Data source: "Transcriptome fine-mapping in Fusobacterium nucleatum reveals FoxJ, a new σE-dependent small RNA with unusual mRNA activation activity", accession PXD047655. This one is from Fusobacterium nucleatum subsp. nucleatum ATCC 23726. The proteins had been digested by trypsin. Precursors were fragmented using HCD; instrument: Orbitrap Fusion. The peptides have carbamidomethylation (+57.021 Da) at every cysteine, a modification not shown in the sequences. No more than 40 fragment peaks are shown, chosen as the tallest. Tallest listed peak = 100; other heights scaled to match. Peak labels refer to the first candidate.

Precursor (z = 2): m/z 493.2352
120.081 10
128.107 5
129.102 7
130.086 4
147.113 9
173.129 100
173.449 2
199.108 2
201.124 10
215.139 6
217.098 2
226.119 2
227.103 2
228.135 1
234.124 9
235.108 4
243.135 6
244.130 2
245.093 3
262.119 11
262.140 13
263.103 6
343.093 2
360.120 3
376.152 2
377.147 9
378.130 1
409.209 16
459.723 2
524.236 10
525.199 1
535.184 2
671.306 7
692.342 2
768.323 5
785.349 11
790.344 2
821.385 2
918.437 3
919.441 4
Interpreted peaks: 147.11: y1 | 262.14: y2 | 409.21: y3 | 524.24: y4 | 671.31: y5 | 785.35: y6 | 201.12: b2 | 129.10: y1-H2O | 130.09: y1-NH3 | 244.13: y2-H2O | 768.32: y6-NH3 | 173.13: a2 | 228.14: int(LN) | 234.12: int(NF-CO) | 235.11: int(FD-CO) | 262.12: int(NF) | 263.10: int(FD) | 377.15: int(NFD) | 378.13: int(DFD) | 525.20: int(FDFD) | 120.08: imm(F)
Shortlist:
1) SLNFDFDK	0.99
Formula: C45H64N10O15
Protein match: OmpA family protein (HMPREF0397_2105, D5RFX0)
Position in protein: 68-75
Neutral mass: 984.456 Da
Order taken from the database: S1-L2